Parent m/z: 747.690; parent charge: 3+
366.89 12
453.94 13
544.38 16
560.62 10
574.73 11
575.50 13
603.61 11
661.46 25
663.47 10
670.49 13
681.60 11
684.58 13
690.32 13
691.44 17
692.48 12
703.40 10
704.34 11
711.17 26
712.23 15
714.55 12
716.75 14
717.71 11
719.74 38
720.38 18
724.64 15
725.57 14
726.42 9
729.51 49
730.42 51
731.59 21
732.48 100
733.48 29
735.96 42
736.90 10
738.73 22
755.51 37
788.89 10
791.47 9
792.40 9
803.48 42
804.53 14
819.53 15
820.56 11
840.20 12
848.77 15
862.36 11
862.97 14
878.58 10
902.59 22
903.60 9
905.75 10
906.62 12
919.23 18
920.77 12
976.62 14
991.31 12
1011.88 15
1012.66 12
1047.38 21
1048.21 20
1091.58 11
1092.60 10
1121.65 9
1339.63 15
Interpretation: VSDSAYDELETEVAPFLEAR
Certainty: 0.60
Measured neutral mass: 2240.048 Da
Matched peaks:
366.89 12 y6++
453.94 13 unknown
544.38 16 unknown
560.62 10 unknown
574.73 11 unknown
575.50 13 unknown
603.61 11 unknown
661.46 25 b12-H2O++
663.47 10 unknown
670.49 13 b12++
681.60 11 unknown
684.58 13 unknown
690.32 13 unknown
691.44 17 unknown
692.48 12 unknown
703.40 10 unknown
704.34 11 unknown
711.17 26 unknown
712.23 15 unknown
714.55 12 unknown
716.75 14 unknown
717.71 11 unknown
719.74 38 b13++
720.38 18 unknown
724.64 15 unknown
725.57 14 unknown
726.42 9 unknown
729.51 49 unknown
730.42 51 unknown
731.59 21 unknown
732.48 100 y6
733.48 29 y6 M+1
735.96 42 unknown
736.90 10 unknown
738.73 22 unknown
755.51 37 b14++
788.89 10 unknown
791.47 9 unknown
792.40 9 unknown
803.48 42 y7
804.53 14 y7 M+1
819.53 15 unknown
820.56 11 unknown
840.20 12 unknown
848.77 15 unknown
862.36 11 unknown
862.97 14 unknown
878.58 10 unknown
902.59 22 y8
903.60 9 y8 M+1
905.75 10 unknown
906.62 12 unknown
919.23 18 unknown
920.77 12 unknown
976.62 14 unknown
991.31 12 unknown
1011.88 15 unknown
1012.66 12 unknown
1047.38 21 unknown
1048.21 20 unknown
1091.58 11 unknown
1092.60 10 unknown
1121.65 9 unknown
1339.63 15 b12

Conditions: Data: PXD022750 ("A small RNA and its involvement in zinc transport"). The origin of the sample is Haloferax volcanii. Sample details: strain: H66; genotype: wild type; material: cells; extract: cytosolic fraction; medium: Hv-Ca medium with uracil; time: exponential phase (OD650 0.6-0.74). Proteins were proteolysed with trypsin. Fragmentation by CID; spectra measured on LTQ Orbitrap Velos. The fragment scans are low resolution (about ±0.5 m/z).